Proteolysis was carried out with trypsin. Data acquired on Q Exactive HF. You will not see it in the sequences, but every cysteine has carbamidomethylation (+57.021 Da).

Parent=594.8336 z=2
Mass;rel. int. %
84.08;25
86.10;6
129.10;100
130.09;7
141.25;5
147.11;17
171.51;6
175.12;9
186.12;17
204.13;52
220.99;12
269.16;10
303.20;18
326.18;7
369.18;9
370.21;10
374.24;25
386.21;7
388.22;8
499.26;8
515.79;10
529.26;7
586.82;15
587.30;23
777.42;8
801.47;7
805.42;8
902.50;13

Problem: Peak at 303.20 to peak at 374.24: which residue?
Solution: With a residue mass of 71.04, alanine (A) matches the gap of 71.04.

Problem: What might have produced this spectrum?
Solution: GTKTEQAVAVGK
How sure: 0.99

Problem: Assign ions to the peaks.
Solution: 84.08 [Imm-K-NH3], 129.10 [y1-H2O], 130.09 [y1-NH3], 147.11 [y1], 186.12 [y2-H2O], 204.13 [y2], 269.16 [b3-H2O], 303.20 [y3], 370.21 [b4-H2O], 374.24 [y4], 388.22 [b4]

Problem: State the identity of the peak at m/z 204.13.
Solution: The peak at m/z 204.13 is the ion y2, which here means the last 2 residues (GK), charge 1+.

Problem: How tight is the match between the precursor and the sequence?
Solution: Computed m/z 594.8328, giving +1.4 ppm error.